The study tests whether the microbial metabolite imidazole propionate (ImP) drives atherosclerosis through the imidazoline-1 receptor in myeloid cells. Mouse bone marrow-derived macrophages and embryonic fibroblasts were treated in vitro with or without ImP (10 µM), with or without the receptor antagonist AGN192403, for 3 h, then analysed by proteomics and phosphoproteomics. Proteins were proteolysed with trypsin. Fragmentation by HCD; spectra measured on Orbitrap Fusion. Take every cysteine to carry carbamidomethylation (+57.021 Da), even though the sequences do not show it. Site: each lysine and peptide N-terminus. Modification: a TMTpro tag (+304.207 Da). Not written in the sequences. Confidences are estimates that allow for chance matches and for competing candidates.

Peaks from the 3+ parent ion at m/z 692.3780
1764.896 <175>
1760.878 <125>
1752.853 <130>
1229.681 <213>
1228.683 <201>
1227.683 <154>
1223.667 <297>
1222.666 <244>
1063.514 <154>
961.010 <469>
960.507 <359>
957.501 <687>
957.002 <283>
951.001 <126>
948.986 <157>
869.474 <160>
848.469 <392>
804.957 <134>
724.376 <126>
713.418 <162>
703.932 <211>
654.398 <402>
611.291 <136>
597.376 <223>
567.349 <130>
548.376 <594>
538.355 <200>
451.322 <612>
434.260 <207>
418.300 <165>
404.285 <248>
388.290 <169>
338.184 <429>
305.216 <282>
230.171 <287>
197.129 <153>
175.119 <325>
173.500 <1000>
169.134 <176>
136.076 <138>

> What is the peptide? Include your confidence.
EEELEELKEYR
Match confidence: secure, 99%
Next best: n/a

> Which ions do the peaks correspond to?
175.119  y1
338.184  y2
434.260  b1
1063.514  b6
804.957  b8++
869.474  b9++
951.001  b10++
136.076  immonium Y
305.216  whole tag